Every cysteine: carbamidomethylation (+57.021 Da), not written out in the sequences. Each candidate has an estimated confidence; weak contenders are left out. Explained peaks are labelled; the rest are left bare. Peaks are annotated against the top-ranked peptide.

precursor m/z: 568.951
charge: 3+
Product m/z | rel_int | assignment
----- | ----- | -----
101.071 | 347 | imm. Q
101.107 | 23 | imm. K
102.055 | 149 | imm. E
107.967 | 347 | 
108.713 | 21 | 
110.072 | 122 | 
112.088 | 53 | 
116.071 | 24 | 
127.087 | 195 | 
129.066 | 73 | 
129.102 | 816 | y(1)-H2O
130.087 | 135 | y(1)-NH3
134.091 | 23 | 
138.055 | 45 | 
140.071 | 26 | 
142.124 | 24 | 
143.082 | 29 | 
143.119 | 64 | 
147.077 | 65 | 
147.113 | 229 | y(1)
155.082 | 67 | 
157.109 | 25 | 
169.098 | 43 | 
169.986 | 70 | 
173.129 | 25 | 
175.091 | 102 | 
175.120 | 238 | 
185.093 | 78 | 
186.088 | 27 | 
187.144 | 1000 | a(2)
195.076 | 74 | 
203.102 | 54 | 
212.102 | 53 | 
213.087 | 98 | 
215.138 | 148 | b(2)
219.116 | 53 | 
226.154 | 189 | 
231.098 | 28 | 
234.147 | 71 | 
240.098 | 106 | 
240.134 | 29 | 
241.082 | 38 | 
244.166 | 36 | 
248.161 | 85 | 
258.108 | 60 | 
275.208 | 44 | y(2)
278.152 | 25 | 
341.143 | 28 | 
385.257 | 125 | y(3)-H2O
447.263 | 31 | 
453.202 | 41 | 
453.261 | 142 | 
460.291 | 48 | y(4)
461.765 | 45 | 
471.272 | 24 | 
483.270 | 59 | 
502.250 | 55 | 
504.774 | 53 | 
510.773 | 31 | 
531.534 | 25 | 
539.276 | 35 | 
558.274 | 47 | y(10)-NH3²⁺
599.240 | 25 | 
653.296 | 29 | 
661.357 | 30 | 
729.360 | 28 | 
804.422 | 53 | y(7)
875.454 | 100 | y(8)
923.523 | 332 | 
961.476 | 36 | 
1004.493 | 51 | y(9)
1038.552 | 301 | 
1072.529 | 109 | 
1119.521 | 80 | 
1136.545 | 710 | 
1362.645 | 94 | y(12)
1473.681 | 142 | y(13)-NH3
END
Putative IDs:
#1 TLQTEQEANTEGQKK, 99%
Molecular formula: C69H117N21O29; Theoretical neutral mass: 1703.8326 Da; Intensity explained: 41%; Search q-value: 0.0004; Source protein: A-kinase anchor protein 9 (AKAP9, Q99996); Neutral mass: 1703.831 Da

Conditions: Taxonomy: Homo sapiens. Experimental condition: strain: HCT116 RAD21-mAID-mClover OsTIR1; material: chromatin-bound protein immunoprecipitate. The peptides come from proteins digested with trypsin. Note that the instrument was Q Exactive. Processing: isotope clusters collapsed and converted to charge 1; other peaks left as measured.